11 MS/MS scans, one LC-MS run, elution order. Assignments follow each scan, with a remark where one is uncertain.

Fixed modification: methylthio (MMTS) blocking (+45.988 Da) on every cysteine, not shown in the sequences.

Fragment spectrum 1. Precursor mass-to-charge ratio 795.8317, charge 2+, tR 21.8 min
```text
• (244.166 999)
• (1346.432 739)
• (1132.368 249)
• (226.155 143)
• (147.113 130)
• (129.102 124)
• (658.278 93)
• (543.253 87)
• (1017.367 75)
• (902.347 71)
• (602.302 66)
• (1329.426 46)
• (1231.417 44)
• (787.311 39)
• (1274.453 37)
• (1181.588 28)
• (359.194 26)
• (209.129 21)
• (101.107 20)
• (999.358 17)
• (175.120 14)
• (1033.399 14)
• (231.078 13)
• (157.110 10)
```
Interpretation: RAAEDDEDDDVDPK via the M+1 peak
Estimated probability: 0.99
PTMs: none
Calculated mass: 1588.6489 Da
Protein match: Prothymosin alpha (PTMA, A0A1D5PPP9)
Organism: Gallus gallus
Peaks accounted for: 147.11 is y1, 244.17 is y2, 359.19 is y3, 543.25 is b5, 658.28 is b6, 902.35 is b8, 1017.37 is b9, 129.10 is y1-H2O, 226.16 is y2-H2O, 1274.45 is y11-NH3, 999.36 is b9-H2O, 101.11 is imm(K)

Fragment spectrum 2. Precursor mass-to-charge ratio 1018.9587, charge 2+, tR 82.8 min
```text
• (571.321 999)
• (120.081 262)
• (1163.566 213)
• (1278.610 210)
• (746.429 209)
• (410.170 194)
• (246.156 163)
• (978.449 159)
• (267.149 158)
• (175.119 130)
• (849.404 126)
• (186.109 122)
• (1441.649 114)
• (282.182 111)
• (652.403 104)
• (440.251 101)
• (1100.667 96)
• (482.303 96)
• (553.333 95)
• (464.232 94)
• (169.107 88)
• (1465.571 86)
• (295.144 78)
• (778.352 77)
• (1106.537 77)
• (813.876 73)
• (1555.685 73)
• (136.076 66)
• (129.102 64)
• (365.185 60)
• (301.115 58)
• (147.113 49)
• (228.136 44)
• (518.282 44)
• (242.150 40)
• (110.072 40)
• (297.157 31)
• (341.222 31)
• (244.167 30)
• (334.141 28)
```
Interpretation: FFDANYDGKEYDPVEAR via the M+1 peak
Estimated probability: 0.99
PTMs: none
Calculated mass: 2034.8959 Da
Protein match: Microtubule-associated protein RP/EB family member 2 (MAPRE2, Q5ZKK1)
Organism: Gallus gallus
Peaks accounted for: 175.12 is y1, 246.16 is y2, 571.32 is y5, 849.40 is y7, 978.45 is y8, 1106.54 is y9, 1163.57 is y10, 1278.61 is y11, 1441.65 is y12, 1555.69 is y13, 778.35 is y13 2+, 813.88 is y14 2+, 295.14 is b2, 410.17 is b3, 1465.57 is b12, 267.15 is a2, 301.12 is internal DAN, 334.14 is internal FDA, 120.08 is imm(F), 136.08 is imm(Y)

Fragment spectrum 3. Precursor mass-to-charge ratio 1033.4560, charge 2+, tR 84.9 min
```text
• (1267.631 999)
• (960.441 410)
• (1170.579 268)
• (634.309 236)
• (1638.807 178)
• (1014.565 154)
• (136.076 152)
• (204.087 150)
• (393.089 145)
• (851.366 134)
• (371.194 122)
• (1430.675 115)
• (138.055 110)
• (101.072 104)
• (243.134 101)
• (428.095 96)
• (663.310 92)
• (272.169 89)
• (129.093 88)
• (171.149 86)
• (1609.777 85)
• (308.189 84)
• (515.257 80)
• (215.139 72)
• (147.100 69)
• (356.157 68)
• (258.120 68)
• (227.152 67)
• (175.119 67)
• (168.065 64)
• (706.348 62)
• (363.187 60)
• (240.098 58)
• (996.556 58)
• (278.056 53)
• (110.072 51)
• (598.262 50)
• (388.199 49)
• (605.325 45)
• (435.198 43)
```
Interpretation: IEQCDYPPLPAEHYSEK via the M+1 peak
Estimated probability: 0.99
PTMs: only the fixed ones
Calculated mass: 2063.8969 Da
Peaks accounted for: 363.19 is y3, 663.31 is y5, 960.44 is y8, 1170.58 is y10, 1267.63 is y11, 243.13 is b2, 371.19 is b3, 215.14 is a2, 393.09 is internal QCD, 428.10 is internal CDY, 435.20 is internal PAEH, 598.26 is internal PAEHY, 605.33 is internal PPLPAE, 101.07 is imm(Q), 110.07 is imm(H), 136.08 is imm(Y)

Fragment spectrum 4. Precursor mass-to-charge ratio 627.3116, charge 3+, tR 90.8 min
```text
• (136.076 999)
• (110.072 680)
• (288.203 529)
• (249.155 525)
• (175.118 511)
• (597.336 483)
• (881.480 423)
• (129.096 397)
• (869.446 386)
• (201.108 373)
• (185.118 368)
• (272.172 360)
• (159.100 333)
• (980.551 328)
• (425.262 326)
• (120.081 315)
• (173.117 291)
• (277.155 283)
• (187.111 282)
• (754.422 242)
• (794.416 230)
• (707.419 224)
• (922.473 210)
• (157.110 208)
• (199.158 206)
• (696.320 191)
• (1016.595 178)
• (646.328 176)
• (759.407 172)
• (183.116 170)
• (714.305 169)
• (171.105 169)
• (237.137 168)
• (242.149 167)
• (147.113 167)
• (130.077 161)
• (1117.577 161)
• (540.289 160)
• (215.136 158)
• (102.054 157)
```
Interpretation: CLHGGLSPSIDTLDHIR
Estimated probability: 0.90
PTMs: only the fixed ones
Calculated mass: 1878.9080 Da
Termini: one end was not made by the enzyme
Peaks accounted for: 175.12 is y1, 288.20 is y2, 425.26 is y3, 540.29 is y4, 754.42 is y6, 869.45 is y7, 714.31 is b7, 157.11 is y1-H2O, 110.07 is imm(H)

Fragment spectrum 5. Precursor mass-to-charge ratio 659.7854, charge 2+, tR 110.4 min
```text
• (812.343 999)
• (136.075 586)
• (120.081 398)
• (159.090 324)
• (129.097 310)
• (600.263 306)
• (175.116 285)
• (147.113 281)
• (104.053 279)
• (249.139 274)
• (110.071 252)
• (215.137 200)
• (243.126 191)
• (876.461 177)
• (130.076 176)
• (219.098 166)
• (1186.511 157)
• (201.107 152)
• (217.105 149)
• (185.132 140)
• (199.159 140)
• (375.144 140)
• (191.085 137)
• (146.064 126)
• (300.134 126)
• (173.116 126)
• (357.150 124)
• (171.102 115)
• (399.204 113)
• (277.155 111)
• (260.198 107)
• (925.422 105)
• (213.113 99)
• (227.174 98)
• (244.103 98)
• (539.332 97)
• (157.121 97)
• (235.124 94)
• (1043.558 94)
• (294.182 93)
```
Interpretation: MSSSLPDICYR via the M+1 peak
Estimated probability: 0.99
PTMs: only the fixed ones
Calculated mass: 1316.5563 Da
Peaks accounted for: 175.12 is y1, 600.26 is y4, 812.34 is y6, 925.42 is y7, 1186.51 is y10, 191.09 is a2, 104.05 is imm(M), 136.08 is imm(Y)

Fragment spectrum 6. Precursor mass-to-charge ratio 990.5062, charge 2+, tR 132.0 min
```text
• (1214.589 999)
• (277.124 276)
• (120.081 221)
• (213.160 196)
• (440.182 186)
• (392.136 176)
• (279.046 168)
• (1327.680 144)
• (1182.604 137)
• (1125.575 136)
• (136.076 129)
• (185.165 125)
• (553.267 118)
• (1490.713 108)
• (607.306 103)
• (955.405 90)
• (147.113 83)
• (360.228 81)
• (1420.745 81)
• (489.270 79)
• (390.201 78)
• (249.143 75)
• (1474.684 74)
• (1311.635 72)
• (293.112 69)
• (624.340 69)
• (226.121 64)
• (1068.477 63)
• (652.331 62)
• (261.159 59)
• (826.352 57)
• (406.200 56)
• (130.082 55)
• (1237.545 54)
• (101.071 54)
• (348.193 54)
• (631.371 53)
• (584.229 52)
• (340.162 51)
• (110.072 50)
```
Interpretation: VLFEYLPQNEDELELK via the M+1 peak
Estimated probability: 0.90
PTMs: none
Calculated mass: 1977.9935 Da
Peaks accounted for: 147.11 is y1, 631.37 is y5, 1214.59 is y10, 1327.68 is y11, 1490.71 is y12, 213.16 is b2, 360.23 is b3, 489.27 is b4, 652.33 is b5, 185.17 is a2, 624.34 is a5, 226.12 is internal PQ, 261.16 is internal LF, 293.11 is internal EY, 340.16 is internal PQN, 390.20 is internal LFE, 406.20 is internal EYL, 440.18 is internal FEY, 553.27 is internal LFEY, 584.23 is internal PQNED, 101.07 is imm(Q), 120.08 is imm(F), 136.08 is imm(Y)

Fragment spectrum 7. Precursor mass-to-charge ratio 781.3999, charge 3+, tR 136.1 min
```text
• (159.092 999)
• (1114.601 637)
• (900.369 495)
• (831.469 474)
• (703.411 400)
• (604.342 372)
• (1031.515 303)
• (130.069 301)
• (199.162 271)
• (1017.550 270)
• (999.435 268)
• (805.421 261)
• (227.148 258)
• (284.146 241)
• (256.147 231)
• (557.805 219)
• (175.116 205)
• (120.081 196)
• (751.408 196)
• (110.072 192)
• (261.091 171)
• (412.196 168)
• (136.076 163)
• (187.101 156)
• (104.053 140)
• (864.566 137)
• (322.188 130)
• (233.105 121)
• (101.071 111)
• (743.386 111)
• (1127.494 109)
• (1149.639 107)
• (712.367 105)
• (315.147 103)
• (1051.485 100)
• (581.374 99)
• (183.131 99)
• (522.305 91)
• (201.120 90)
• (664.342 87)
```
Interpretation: IIN(deam)GQNAVSGSWPWQVSLQTR
Estimated probability: 0.65
Other contenders: IINGQN(deam)AVSGSWPWQVSLQTR (confidence 0.15); something else (confidence 0.20)
Too few site-determining ions to place the modification firmly.
Peaks accounted for, taking the likeliest candidate: 175.12 is y1, 604.34 is y5, 703.41 is y6, 831.47 is y7, 1017.55 is y8, 1114.60 is y9, 557.81 is y9 2+, 712.37 is b7, 315.15 is internal WQ, 412.20 is internal PWQ, 101.07 is imm(Q), 159.09 is imm(W)

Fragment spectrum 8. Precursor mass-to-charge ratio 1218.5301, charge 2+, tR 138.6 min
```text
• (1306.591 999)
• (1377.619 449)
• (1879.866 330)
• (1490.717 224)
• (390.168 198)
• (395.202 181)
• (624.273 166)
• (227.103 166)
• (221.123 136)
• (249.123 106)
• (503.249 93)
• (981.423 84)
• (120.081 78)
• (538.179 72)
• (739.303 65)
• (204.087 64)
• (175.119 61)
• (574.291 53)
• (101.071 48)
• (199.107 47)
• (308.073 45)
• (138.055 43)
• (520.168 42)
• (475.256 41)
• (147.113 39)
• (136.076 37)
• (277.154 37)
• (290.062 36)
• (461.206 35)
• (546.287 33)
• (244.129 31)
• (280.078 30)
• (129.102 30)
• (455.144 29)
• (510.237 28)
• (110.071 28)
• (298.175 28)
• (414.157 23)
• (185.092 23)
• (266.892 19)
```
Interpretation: TFCGTPEYLAPEVLEDNDYGR via the M+1 peak
Estimated probability: 0.99
PTMs: only the fixed ones
Calculated mass: 2434.0457 Da
Peaks accounted for: 175.12 is y1, 395.20 is y3, 510.24 is y4, 624.27 is y5, 739.30 is y6, 981.42 is y8, 1306.59 is y11, 1377.62 is y12, 1490.72 is y13, 1879.87 is y16, 249.12 is b2, 455.14 is b4, 538.18 is b5-H2O, 199.11 is internal TP, 227.10 is internal PE, 277.15 is internal YL, 290.06 is internal CGT-H2O, 308.07 is internal CGT, 390.17 is internal PEY, 503.25 is internal PEYL, 574.29 is internal PEYLA, 120.08 is imm(F), 136.08 is imm(Y)

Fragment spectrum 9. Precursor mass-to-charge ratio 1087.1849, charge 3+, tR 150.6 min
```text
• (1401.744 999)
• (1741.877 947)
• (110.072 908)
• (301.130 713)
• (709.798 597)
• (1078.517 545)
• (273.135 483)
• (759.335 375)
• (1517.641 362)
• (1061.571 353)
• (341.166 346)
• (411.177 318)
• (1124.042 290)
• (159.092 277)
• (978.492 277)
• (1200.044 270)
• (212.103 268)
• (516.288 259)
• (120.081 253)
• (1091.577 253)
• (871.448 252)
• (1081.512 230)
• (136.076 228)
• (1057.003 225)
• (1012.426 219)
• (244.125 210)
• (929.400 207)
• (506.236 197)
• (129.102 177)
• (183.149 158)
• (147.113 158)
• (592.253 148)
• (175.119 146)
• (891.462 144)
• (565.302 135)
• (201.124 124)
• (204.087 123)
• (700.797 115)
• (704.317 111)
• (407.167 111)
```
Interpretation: HYQYFSWPDHGVPNEPGGVLSFLDQVNR via the M+1 peak
Estimated probability: 0.90
PTMs: none
Calculated mass: 3257.5319 Da
Protein match: Tyrosine-protein phosphatase non-receptor type (LOC419429, A0A8V0ZLS3)
Organism: Gallus gallus
Peaks accounted for: 175.12 is y1, 516.29 is y4, 891.46 is y7, 978.49 is y8, 1091.58 is y9, 1401.74 is y13, 1741.88 is y16, 871.45 is y16 2+, 1124.04 is y21 2+, 301.13 is b2, 592.25 is b4, 1012.43 is b7, 709.80 is b11 2+, 1517.64 is b12, 759.34 is b12 2+, 929.40 is b15 2+, 411.18 is b3-H2O, 700.80 is b11-H2O 2+, 273.14 is a2, 201.12 is internal LS, 212.10 is internal PN, 407.17 is internal PDHG, 506.24 is internal PDHGV, 110.07 is imm(H), 120.08 is imm(F), 136.08 is imm(Y), 159.09 is imm(W)

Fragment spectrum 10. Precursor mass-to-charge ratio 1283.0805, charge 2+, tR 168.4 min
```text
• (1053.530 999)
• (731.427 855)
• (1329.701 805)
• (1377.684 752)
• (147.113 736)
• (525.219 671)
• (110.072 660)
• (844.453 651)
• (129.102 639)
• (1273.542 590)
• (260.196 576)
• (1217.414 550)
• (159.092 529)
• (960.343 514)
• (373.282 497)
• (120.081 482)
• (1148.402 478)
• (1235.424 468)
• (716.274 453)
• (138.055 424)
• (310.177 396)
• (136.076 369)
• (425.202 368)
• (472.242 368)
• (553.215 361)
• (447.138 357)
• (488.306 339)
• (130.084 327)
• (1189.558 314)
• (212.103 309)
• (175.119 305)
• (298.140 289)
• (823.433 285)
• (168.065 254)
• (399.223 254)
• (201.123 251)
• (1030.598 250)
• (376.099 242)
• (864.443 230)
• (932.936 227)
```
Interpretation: WDNHYEDGMSPMAWIGSVDILK via the M+1 peak
Estimated probability: 0.99
PTMs: none
Calculated mass: 2563.1512 Da
Peaks accounted for: 147.11 is y1, 260.20 is y2, 373.28 is y3, 488.31 is y4, 731.43 is y7, 1030.60 is y9, 1329.70 is y12, 1189.56 is y21 2+, 553.22 is b4, 716.27 is b5, 960.34 is b7, 1148.40 is b9, 1235.42 is b10, 129.10 is y1-H2O, 1217.41 is b10-H2O, 525.22 is a4, 110.07 is imm(H), 136.08 is imm(Y), 159.09 is imm(W)

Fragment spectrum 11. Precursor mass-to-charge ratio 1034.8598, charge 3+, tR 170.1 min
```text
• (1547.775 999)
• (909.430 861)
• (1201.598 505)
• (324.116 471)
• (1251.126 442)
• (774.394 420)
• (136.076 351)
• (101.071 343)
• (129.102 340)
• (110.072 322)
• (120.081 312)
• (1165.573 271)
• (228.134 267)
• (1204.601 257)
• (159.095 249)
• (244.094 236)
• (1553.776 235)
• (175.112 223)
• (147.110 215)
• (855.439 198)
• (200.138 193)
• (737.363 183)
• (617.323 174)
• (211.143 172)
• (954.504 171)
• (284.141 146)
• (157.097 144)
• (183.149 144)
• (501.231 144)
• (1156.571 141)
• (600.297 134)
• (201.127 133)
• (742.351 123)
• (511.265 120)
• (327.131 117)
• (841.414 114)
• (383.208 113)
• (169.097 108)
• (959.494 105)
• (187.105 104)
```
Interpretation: GVQDTVVGEGTHFLIPWVQKPIIFDCR via the M+2 peak
Estimated probability: 0.90
PTMs: only the fixed ones
Calculated mass: 3099.5674 Da
Peaks accounted for: 324.12 is y2, 909.43 is y7, 1165.57 is y9, 1547.78 is y12, 774.39 is y12 2+, 1201.60 is y20 2+, 1251.13 is y21 2+, 157.10 is b2, 501.23 is b5, 600.30 is b6, 1553.78 is b15, 959.49 is b18-H2O 2+, 129.10 is a2, 183.15 is internal IP-CO, 200.14 is internal VQ-CO, 211.14 is internal IP, 228.13 is internal VQ, 244.09 is internal QD, 383.21 is internal PWV, 511.27 is internal PWVQ, 101.07 is imm(Q), 110.07 is imm(H), 120.08 is imm(F)

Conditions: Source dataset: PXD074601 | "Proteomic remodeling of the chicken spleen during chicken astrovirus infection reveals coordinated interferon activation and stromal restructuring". Biological source: Gallus gallus. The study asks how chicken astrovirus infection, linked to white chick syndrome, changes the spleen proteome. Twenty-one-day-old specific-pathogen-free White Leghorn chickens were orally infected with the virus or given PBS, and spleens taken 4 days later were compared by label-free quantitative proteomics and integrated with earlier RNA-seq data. Conditions of this sample: strain: specific-pathogen-free White Leghorn; material: spleen; time: 4 days post-infection. The protein sample was treated with trypsin for digestion. Instrument for these spectra: Q Exactive.